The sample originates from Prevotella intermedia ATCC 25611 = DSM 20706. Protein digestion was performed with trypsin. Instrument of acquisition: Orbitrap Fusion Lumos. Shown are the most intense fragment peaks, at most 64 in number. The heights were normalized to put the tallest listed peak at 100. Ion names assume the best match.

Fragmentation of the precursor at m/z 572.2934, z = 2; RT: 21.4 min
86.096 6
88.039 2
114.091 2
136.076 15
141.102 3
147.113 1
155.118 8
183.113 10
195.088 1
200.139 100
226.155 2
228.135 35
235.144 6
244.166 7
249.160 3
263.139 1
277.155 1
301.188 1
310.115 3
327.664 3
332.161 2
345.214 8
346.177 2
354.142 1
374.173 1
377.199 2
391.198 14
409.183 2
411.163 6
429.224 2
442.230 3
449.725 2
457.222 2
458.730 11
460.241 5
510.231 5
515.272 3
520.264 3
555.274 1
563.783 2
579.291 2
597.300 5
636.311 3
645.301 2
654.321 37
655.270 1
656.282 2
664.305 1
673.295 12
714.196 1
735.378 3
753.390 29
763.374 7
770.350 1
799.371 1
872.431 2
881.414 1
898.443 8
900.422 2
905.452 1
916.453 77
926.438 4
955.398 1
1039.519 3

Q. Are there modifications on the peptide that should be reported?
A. No.

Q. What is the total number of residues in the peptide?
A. Residues: 10.

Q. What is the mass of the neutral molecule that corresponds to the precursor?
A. Computed: 1142.572 Da. Method: (m/z − 1.00728) × 2.

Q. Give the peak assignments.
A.
86.096: Imm-L/I
88.039: Imm-D
136.076: Imm-Y
147.113: y1+
195.088: internal GH
200.139: a2+
226.155: y2-H2O+
228.135: b2+
235.144: internal YV-CO
244.166: y2+
249.160: internal IY-CO
263.139: internal YV
277.155: internal IY
310.115: internal GHD
327.664: y6++
345.214: y3+
354.142: internal HDT
374.173: b3-NH3+
377.199: y7++
391.198: b3+
409.183: internal VGHD
411.163: internal GHDT
442.230: y4-H2O+
449.725: y8-H2O++
457.222: internal YVGH
458.730: y8++
460.241: y4+
515.272: y9++
563.783: prec-NH3++
579.291: y5-H2O+
597.300: y5+
636.311: y6-H2O+
654.321: y6+
735.378: y7-H2O+
753.390: y7+
799.371: b7+
872.431: a8+
898.443: y8-H2O+
900.422: b8+
916.453: y8+

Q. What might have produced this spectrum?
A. NIYVGHDTPK [99%]

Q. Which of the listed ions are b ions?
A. b2, b3, b7 and b8.